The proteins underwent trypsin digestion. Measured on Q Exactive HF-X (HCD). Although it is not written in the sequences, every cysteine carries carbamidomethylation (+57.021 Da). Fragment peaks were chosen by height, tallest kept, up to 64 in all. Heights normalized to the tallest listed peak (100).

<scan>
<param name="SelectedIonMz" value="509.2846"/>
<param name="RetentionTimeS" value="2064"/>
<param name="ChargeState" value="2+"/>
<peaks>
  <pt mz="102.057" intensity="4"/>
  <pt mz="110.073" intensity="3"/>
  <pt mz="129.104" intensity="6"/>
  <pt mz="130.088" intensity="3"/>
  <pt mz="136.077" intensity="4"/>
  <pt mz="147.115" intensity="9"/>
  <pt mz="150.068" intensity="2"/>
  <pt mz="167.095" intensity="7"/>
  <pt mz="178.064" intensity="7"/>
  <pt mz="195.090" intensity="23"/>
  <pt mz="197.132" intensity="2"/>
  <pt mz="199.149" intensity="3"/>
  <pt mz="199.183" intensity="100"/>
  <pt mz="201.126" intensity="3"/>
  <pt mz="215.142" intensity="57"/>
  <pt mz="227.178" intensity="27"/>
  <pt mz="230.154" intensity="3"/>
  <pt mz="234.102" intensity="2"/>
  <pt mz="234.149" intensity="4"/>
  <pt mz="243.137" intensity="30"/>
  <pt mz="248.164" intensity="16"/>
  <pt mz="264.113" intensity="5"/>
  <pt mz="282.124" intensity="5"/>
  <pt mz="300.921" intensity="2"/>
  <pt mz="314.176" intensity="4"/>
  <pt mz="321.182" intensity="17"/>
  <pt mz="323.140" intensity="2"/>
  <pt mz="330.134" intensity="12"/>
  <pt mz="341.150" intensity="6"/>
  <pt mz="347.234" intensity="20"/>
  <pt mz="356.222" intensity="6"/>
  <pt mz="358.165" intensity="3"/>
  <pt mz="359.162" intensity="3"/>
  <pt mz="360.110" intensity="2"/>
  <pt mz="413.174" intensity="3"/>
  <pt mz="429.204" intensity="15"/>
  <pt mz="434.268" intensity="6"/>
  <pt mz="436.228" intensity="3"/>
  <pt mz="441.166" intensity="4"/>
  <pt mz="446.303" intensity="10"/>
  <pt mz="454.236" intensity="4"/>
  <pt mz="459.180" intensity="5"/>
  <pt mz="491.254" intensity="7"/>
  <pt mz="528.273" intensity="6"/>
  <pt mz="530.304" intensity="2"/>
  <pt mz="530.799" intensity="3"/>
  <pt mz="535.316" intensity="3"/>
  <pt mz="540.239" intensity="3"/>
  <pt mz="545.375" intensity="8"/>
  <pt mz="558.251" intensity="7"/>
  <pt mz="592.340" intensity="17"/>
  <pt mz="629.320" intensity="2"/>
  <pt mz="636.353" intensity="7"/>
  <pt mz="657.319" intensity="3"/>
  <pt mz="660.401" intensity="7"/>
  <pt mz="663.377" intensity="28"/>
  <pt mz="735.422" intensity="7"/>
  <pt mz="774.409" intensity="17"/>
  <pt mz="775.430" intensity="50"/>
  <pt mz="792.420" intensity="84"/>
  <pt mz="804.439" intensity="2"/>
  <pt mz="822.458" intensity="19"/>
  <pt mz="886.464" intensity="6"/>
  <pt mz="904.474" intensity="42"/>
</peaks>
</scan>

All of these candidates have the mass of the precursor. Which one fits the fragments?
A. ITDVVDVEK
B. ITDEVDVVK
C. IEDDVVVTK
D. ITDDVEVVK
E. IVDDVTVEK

Answer: C, IEDDVVVTK.

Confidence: near certain, 99%
Assignments:
mz,ion
102.057,immonium E
129.104,y1-H2O
130.088,y1-NH3
147.115,y1
215.142,a2
230.154,y2-H2O
243.137,b2
248.164,y2
314.176,int(DVV)
330.134,int(DDV)
347.234,y3
358.165,b3
360.110,int(EDD)
429.204,int(DDVV)
446.303,y4
459.180,int(EDDV)
545.375,y5
660.401,y6
775.430,y7
886.464,y8-H2O
904.474,y8
Likely also present: LIEAGTISSK/2 at m/z 509.80, with b2 227.178, y2 234.149, y3 321.182, b3 356.222, y4 434.268, y5 535.316, y6 592.340, y7 663.377, y8 792.420